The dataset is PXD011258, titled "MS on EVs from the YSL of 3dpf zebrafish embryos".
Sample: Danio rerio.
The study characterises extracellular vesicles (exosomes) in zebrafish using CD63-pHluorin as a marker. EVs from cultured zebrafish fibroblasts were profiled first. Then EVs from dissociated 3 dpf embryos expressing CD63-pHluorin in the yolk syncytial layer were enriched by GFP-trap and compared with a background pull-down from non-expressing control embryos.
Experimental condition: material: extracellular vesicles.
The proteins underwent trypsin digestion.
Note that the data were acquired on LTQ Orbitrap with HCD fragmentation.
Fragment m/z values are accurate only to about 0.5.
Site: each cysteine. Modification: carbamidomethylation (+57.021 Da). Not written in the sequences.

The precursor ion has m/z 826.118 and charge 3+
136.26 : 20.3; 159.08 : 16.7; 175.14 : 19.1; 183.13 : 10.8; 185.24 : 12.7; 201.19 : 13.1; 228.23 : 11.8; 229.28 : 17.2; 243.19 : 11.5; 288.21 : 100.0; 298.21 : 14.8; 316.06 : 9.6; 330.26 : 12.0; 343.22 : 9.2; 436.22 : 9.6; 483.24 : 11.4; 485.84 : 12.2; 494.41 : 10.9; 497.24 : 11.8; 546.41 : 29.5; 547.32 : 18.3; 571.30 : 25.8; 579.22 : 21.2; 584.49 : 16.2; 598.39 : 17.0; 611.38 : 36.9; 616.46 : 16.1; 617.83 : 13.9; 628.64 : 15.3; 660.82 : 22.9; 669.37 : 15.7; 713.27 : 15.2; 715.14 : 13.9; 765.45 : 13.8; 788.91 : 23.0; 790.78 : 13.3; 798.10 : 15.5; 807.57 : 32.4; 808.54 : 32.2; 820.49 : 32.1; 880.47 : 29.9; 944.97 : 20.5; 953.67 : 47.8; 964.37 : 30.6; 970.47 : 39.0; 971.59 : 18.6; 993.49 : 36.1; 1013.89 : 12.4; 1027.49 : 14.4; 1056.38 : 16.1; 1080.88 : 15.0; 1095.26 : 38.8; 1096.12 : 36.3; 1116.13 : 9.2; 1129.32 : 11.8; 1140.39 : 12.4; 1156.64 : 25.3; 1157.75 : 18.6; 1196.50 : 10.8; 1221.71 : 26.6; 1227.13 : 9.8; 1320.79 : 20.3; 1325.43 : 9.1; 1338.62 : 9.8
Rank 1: no confident match
Observed mass: 2475.332 Da